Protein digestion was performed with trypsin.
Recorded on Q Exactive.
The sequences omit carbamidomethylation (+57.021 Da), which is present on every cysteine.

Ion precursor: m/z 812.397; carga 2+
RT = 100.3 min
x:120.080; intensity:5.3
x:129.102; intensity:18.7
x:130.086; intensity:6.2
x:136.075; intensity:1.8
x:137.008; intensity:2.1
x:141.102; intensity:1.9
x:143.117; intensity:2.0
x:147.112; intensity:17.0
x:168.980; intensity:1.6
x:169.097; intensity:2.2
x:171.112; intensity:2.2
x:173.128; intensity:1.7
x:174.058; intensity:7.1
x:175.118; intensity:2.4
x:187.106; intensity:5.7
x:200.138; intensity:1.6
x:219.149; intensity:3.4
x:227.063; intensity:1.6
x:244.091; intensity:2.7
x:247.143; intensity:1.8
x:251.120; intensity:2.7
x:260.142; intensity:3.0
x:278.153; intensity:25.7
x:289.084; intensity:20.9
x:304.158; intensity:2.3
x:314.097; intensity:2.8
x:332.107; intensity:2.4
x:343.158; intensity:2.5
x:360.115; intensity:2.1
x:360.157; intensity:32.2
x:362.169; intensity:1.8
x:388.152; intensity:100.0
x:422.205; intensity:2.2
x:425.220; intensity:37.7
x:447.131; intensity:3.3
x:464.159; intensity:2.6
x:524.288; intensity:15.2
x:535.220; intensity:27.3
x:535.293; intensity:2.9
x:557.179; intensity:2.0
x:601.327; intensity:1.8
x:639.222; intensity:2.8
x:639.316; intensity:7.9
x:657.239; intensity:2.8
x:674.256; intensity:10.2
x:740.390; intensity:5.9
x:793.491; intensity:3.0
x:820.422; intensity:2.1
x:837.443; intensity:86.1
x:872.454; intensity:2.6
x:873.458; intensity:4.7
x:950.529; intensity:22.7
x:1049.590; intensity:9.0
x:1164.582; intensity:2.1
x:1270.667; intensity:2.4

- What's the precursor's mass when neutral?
  1622.779 Da = 2 × (m/z − 1.00728).

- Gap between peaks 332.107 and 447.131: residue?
  Peak-to-peak difference 115.024; matches aspartate (D), residue mass 115.027.

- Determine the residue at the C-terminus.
  R, that is, arginine.

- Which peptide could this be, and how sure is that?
  DSEDQVLPPPLEER
Posterior probability: 99%
Alternative assignments: n/a

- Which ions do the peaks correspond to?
  y1 at 175.118, y2 at 304.158, b3-H2O at 314.097, b3 at 332.107, DQV internal at 343.158, b4 at 447.131, b5-H2O at 557.179, b6-NH3 at 657.239, b6 at 674.256, y6 at 740.390, y7-NH3 at 820.422, y7 at 837.443, y8 at 950.529, y9 at 1049.590

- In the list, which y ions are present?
  y1, y2, y6, y7, y8 and y9.

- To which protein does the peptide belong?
  Erythrocyte membrane protein band 4.1 like 1 (EPB41L1, F6UAX5, Macaca mulatta), residues 807 to 820 (other genes whose proteins hold it: 1).